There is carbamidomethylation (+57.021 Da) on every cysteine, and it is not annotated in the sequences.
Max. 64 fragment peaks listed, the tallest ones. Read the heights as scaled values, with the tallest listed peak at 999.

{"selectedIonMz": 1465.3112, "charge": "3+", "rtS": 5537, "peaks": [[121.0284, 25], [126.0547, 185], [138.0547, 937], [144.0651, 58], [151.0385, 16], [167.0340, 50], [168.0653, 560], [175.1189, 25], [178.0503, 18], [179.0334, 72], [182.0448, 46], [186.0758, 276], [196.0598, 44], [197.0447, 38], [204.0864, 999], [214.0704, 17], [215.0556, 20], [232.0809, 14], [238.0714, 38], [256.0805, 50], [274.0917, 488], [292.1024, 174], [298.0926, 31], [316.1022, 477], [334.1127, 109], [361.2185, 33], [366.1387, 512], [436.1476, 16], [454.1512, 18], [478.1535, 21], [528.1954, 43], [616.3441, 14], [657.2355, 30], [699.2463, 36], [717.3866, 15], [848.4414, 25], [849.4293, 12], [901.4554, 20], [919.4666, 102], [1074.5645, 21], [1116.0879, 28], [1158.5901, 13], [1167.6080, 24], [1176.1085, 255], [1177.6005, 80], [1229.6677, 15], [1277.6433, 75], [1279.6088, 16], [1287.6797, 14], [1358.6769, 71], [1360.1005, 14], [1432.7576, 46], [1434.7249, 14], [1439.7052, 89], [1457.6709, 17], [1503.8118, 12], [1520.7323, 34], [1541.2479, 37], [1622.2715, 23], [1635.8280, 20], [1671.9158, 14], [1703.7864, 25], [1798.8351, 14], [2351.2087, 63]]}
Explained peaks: 175.1189 y1 +R, 361.2185 y3 +SV, 1229.6677 y12, 616.3441 b5, 717.3866 b6 +T, 848.4414 b7 +M, 919.4666 b8 +A, 1287.6797 b12, 901.4554 b8-H2O, 138.0547 HexNAc fragment oxonium, 144.0651 HexNAc fragment oxonium, 168.0653 HexNAc-2H2O oxonium, 186.0758 HexNAc-H2O oxonium, 204.0864 HexNAc oxonium, 274.0917 NeuAc-H2O oxonium, 292.1024 NeuAc oxonium, 366.1387 HexHexNAc oxonium, 528.1954 Hex2HexNAc oxonium, 657.2355 HexHexNAcNeuAc oxonium, 1074.5645 Y0 2+, 1176.1085 Y1 2+, 1277.6433 Y2 2+, 1358.6769 Y3 2+, 1439.7052 Y4 2+, 1520.7323 Y5 2+, 2351.2087 Y1
Best candidate: KTLSWTMAPSALGVMN(HexNAc5Hex4NeuAc2)VSVR
Confidence: highly likely
Mods: an N-glycan of composition HexNAc5Hex4NeuAc2 on N16
Formula: C180H297N33O88S2
Mass error: -2.4 ppm
Bonds covered: 7 of 19
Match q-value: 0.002

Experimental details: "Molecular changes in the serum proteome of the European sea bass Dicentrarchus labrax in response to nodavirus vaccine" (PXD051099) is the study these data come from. Sampled organism(s): Dicentrarchus labrax. Recorded for this sample: material: blood serum. Digestion of the proteins employed trypsin. Analysis was carried out on Orbitrap Exploris 480.